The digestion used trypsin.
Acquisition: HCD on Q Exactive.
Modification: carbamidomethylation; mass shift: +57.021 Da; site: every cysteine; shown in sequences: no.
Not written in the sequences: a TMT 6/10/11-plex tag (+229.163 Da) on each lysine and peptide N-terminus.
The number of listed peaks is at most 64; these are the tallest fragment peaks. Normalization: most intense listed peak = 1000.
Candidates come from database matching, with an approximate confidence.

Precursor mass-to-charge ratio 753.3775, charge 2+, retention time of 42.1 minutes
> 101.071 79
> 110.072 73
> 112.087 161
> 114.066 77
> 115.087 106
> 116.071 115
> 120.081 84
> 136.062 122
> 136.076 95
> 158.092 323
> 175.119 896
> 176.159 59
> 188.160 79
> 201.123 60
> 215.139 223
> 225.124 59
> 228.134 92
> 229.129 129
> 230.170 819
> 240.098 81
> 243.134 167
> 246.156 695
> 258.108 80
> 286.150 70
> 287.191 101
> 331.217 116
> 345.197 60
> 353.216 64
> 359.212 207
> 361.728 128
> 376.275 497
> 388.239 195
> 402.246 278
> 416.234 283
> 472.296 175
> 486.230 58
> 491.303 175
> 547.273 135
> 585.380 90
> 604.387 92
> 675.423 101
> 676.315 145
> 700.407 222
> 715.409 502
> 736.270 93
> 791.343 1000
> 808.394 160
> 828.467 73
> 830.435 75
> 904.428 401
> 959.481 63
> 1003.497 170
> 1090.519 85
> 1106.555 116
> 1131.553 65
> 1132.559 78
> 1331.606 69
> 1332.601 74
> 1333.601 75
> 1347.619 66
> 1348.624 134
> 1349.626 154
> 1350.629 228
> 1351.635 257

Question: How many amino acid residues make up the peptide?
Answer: The peptide is 11 residues long.

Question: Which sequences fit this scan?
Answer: GEMEDIVQEAR
Assignment confidence: 0.99

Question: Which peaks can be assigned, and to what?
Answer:
791.343 b5
175.119 y1
230.170 intact tag
246.156 y2
715.409 y6
904.428 b6
158.092 y1-NH3
416.234 b2
388.239 a2
1003.497 b7
112.087 immonium R-NH3
676.315 b4
547.273 b3
229.129 y2-NH3
287.191 b1
228.134 int(VQ)
1090.519 y9
240.098 int(QE-H2O)
258.108 int(QE)
101.071 immonium Q
1132.559 b8 iso1
830.435 y7
1131.553 b8
959.481 y8
486.230 y4-NH3

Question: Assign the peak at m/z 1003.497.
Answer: Peak at m/z 1003.497, assigned b7: the first 7 residues (GEMEDIV), charge 1+.

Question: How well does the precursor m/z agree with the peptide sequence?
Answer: Since the calculated m/z is 753.3770, the error works out to +0.7 ppm.